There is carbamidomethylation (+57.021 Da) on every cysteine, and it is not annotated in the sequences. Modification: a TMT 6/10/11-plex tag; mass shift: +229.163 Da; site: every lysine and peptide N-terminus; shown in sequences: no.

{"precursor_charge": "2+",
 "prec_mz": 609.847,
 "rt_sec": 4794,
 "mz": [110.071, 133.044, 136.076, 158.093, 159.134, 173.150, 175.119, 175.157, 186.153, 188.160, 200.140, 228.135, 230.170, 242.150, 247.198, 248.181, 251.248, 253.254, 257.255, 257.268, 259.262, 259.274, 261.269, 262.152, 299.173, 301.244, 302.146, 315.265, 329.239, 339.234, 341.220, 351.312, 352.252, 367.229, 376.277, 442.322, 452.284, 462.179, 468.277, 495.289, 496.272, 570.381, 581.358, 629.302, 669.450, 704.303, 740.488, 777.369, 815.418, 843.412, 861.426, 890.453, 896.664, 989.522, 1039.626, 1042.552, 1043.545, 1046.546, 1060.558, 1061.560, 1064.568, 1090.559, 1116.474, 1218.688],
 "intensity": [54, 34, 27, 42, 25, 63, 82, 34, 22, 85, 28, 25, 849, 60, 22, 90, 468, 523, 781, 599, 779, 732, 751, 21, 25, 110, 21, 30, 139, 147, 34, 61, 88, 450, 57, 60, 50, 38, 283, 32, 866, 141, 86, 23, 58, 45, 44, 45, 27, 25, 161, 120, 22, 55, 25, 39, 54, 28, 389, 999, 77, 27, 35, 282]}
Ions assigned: 175.12: y1 +R | 262.15: y2 +S | 777.37: y7 | 890.45: y8 +I | 329.24: b1 +V | 442.32: b2 +I | 570.38: b3 +Q | 669.45: b4 +V | 740.49: b5 +A | 158.09: y1-17 | 302.15: y3-17 | 462.18: y4-17 | 301.24: a1 | 1218.69: parent | 133.04: imm. C(cam) | 230.17: whole tag
Top candidate: VIQVACGSR
Estimated probability: 90%
Modifications: only the fixed ones | Monoisotopic mass: 1217.6753 Da | Explained intensity: 18% | Protein: HECT-type E3 ubiquitin transferase (MGAL_10B075009, A0A8B6HIM2) | Species: Mytilus galloprovincialis | Precursor neutral mass: 1217.679 Da | Order taken from the database: C6-G7

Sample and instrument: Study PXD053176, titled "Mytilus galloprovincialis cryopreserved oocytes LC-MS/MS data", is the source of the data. The sample under study is from Mytilus galloprovincialis. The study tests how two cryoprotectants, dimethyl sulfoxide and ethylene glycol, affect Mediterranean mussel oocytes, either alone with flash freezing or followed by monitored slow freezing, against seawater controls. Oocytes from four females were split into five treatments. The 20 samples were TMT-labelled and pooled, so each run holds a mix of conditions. Sample details: material: oocytes; multiplexed conditions: seawater control, DMSO 1.5 M, ethylene glycol 1.5 M, each cryoprotectant with flash freezing or monitored slow freezing; fraction: 6. Cleaved with trypsin. Acquisition instrument: LTQ Orbitrap Elite.